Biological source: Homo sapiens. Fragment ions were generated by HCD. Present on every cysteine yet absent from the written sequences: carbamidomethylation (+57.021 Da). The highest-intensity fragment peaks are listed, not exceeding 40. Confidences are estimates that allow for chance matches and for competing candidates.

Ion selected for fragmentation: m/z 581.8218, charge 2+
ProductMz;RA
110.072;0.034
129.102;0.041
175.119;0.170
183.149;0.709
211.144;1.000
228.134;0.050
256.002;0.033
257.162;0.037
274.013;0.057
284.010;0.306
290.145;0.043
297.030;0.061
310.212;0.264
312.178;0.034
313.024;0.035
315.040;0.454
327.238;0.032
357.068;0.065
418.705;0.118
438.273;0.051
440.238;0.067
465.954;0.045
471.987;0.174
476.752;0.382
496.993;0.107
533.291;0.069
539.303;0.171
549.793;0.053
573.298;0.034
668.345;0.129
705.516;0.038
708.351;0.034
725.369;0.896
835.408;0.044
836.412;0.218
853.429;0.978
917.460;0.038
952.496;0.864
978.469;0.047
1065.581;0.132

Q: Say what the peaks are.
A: 175.119 y1 +R | 312.178 y2 +H | 440.238 y3 +Q | 539.303 y4 +V | 668.345 y5 +E | 725.369 y6 +G | 853.429 y7 +Q | 952.496 y8 +V | 476.752 y8^2+ | 1065.581 y9 +L | 533.291 y9^2+ | 211.144 b2 +PL | 310.212 b3 +V | 438.273 b4 +Q | 418.705 y7-17^2+ | 183.149 a2 | 228.134 internal VQ | 110.072 immonium H

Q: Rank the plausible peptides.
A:
- PLVQGEVQHR - secure, 99%

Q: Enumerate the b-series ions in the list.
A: b2, b3 and b4.

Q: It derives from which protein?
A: EKC/KEOPS complex subunit GON7 (GON7, Q9BXV9), residues 50 to 59.